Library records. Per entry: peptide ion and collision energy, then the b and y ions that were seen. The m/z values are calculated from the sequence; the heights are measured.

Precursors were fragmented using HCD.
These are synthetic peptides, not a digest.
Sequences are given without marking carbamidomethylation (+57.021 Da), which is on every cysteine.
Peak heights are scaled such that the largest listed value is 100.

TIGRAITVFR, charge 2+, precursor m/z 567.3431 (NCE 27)
175.119 (100) = y1
215.139 (38) = b2
322.187 (9) = y2
421.256 (7) = y3
428.262 (22) = b4
460.277 (10) = y8++
499.299 (7) = b5
516.819 (10) = y9++
522.303 (14) = y4
612.383 (13) = b6
635.388 (15) = y5
706.425 (39) = y6
713.430 (11) = b7
812.499 (39) = b8
959.567 (68) = b9

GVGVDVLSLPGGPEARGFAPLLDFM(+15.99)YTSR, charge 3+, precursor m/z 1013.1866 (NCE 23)
157.097 (1) = b2
175.119 (1) = y1
214.119 (4) = b3
313.187 (7) = b4
428.214 (9) = b5
526.262 (1) = y4
527.282 (14) = b6
629.810 (4) = y10++
640.366 (12) = b7
665.329 (1) = y11++
727.398 (7) = b8
752.910 (1) = b16++
781.420 (1) = b17++
820.366 (3) = y6
840.483 (17) = b9
845.424 (1) = y14++
854.954 (2) = b18++
880.943 (3) = y15++
890.473 (4) = b19++
935.393 (1) = y7
993.991 (2) = y17++
1022.501 (2) = y18++
1051.012 (2) = y19++
1099.539 (100) = y20++
1156.081 (14) = y21++
1199.597 (35) = y22++
1256.139 (20) = y23++
1256.649 (27) = b25++
1258.614 (3) = y10
1305.673 (5) = y24++
1363.186 (10) = y25++
1441.231 (1) = y27++

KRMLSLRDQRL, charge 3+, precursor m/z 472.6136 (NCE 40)
132.102 (18) = y1
208.626 (1) = b3++
265.168 (1) = b4++
285.203 (7) = b2
288.203 (3) = y2
308.684 (2) = b5++
344.198 (2) = y5++
400.741 (3) = y6++
416.262 (73) = y3
443.276 (15) = b7++
444.257 (7) = y7++
500.790 (100) = b8++
500.799 (100) = y8++
529.328 (4) = b4
531.289 (14) = y4
564.819 (12) = b9++
566.319 (18) = y9++
616.360 (6) = b5
729.444 (5) = b6

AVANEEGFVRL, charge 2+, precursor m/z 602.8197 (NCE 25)
132.102 (1) = y1
171.113 (60) = b2
242.150 (19) = b3
288.203 (25) = y2
356.193 (9) = b4
387.271 (12) = y3
425.227 (2) = y7++
482.248 (10) = y8++
485.235 (14) = b5
517.767 (30) = y9++
534.340 (9) = y4
537.272 (14) = b10++
567.301 (8) = y10++
591.361 (51) = y5
614.278 (6) = b6
720.404 (56) = y6
818.368 (3) = b8
849.446 (35) = y7
917.436 (4) = b9
963.489 (50) = y8
1034.526 (100) = y9
1073.537 (1) = b10

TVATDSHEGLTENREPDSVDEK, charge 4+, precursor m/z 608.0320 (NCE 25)
147.113 (1) = y1
201.123 (15) = b2
272.160 (1) = b3
276.155 (4) = y2
391.182 (1) = y3
575.267 (1) = b6
577.283 (2) = y5
594.778 (2) = y10++
618.954 (1) = y16+++
647.964 (4) = y17+++
680.315 (1) = b19+++
686.307 (2) = y18+++
709.823 (1) = y12++
712.326 (1) = b7
719.989 (7) = y19+++
743.668 (100) = y20+++
776.691 (4) = y21+++
789.362 (1) = y7
794.876 (2) = y14++
859.397 (1) = y15++
971.443 (1) = y17++

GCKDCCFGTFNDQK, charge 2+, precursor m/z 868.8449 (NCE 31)
147.113 (29) = y1
218.059 (39) = b2
275.171 (91) = y2
346.154 (13) = b3
390.198 (36) = y3
461.181 (76) = b4
504.241 (62) = y4
543.694 (4) = b9++
621.212 (36) = b5
651.310 (57) = y5
731.763 (7) = b12++
752.357 (26) = y6
760.319 (79) = y12++
781.243 (31) = b6
809.379 (100) = y7
840.334 (18) = y13++
928.311 (42) = b7
956.447 (54) = y8
985.332 (15) = b8
1086.380 (20) = b9
1116.478 (41) = y9
1233.449 (16) = b10
1276.509 (56) = y10
1347.491 (14) = b11
1391.536 (86) = y11
1462.518 (57) = b12
1519.630 (17) = y12
1590.577 (10) = b13

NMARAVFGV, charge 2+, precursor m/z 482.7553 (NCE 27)
118.086 (26) = y1
175.108 (72) = y2
237.118 (1) = b4++
246.091 (16) = b2
272.637 (2) = b5++
317.128 (4) = b3
322.171 (38) = b6++
322.176 (38) = y3
395.705 (2) = b7++
421.245 (1) = y4
424.216 (3) = b8++
425.734 (2) = y8++
473.229 (5) = b4
492.282 (1) = y5
544.266 (10) = b5
643.334 (80) = b6
648.383 (15) = y6
719.420 (100) = y7
790.403 (71) = b7
847.424 (44) = b8
850.460 (8) = y8

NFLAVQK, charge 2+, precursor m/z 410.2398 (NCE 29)
147.113 (17) = y1
262.119 (22) = b2
275.171 (35) = y2
279.684 (1) = y5++
353.218 (1) = y6++
374.240 (34) = y3
375.203 (12) = b3
445.277 (100) = y4
558.361 (87) = y5
705.429 (11) = y6

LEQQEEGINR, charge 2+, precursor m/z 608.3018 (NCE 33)
175.119 (18) = y1
243.134 (46) = b2
289.162 (43) = y2
371.193 (19) = b3
402.246 (10) = y3
423.209 (2) = y7++
459.267 (89) = y4
487.239 (5) = y8++
499.251 (5) = b4
588.310 (79) = y5
628.294 (3) = b5
717.353 (100) = y6
845.411 (97) = y7
973.470 (69) = y8
1102.512 (13) = y9

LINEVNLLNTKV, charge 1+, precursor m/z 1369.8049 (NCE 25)
341.218 (11) = b3
461.272 (21) = y4
470.261 (20) = b4
569.329 (27) = b5
574.356 (46) = y5
683.372 (47) = b6
687.440 (30) = y6
796.456 (100) = b7
801.483 (70) = y7
900.551 (26) = y8
909.540 (73) = b8
1023.583 (28) = b9
1029.594 (10) = y9
1124.631 (62) = b10
1143.637 (17) = y10
1252.726 (24) = b11

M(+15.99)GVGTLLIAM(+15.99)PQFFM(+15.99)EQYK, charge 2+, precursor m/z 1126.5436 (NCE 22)
147.113 (2) = y1
205.064 (3) = b2
304.133 (17) = b3
310.176 (10) = y2
438.235 (5) = y3
462.202 (8) = b5
567.277 (8) = y4
575.286 (22) = b6
688.370 (44) = b7
714.313 (8) = y5
801.454 (55) = b8
861.381 (10) = y6
872.491 (37) = b9
1008.450 (11) = y7
1019.526 (69) = b10
1233.561 (100) = y9
1380.596 (30) = y10
1451.633 (53) = y11
1564.717 (25) = y12
1677.802 (11) = y13

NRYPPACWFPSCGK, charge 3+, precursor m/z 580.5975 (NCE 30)
147.113 (18) = y1
204.134 (5) = y2
271.151 (4) = b2
274.628 (11) = y5++
314.664 (3) = b5++
364.165 (11) = y3
430.198 (7) = b7++
434.215 (21) = b3
451.197 (9) = y4
523.237 (4) = b8++
548.250 (100) = y5
695.318 (31) = y6
699.357 (35) = b6
859.388 (39) = b7
881.397 (12) = y7
1045.467 (12) = b8